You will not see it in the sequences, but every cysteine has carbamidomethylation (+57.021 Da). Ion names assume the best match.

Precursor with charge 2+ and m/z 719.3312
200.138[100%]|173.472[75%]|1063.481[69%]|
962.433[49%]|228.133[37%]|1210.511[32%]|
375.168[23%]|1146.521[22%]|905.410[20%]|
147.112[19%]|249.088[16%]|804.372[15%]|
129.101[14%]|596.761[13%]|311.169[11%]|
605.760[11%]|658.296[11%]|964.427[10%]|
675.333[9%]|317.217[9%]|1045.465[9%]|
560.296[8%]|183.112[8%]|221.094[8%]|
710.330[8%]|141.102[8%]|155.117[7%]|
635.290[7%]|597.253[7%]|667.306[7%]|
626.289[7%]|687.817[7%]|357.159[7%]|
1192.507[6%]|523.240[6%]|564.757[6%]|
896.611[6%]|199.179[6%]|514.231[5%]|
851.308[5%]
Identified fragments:
* 147.11 = y1
* 317.22 = y3
* 560.30 = y5
* 675.33 = y6
* 804.37 = y7
* 905.41 = y8
* 962.43 = y9
* 1063.48 = y10
* 1210.51 = y11
* 605.76 = y11^2
* 228.13 = b2
* 375.17 = b3
* 129.10 = y1-H2O
* 658.30 = y6-NH3
* 1045.47 = y10-H2O
* 523.24 = y10-H2O^2
* 1146.52 = y11-CH4SO
* 1192.51 = y11-H2O
* 596.76 = y11-H2O^2
* 597.25 = y11-NH3^2
* 311.17 = b3-CH4SO
* 357.16 = b3-H2O
* 200.14 = a2
* 710.33 = prec-H2O^2
* 221.09 = int M[Oxidation]T-CO
* 249.09 = int M[Oxidation]T
Shortlist:
1. NIM[Oxidation]TGTEDNEAVK	99%
Molecular formula: C57H96N16O25S | Precursor mass error: +1.8 ppm | Intensity explained: 77% | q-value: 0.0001 | Measured neutral mass: 1436.648 Da | Order taken from the database: N1-I2, N9-E10, A11-V12

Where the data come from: The analysed material came from Labeo rohita. Sample details: material: intestine tissue; treatment: vehicle (PBS injection); time: 48 hours post infection. The peptides come from proteins digested with trypsin. Spectra were recorded on Orbitrap Fusion using HCD fragmentation.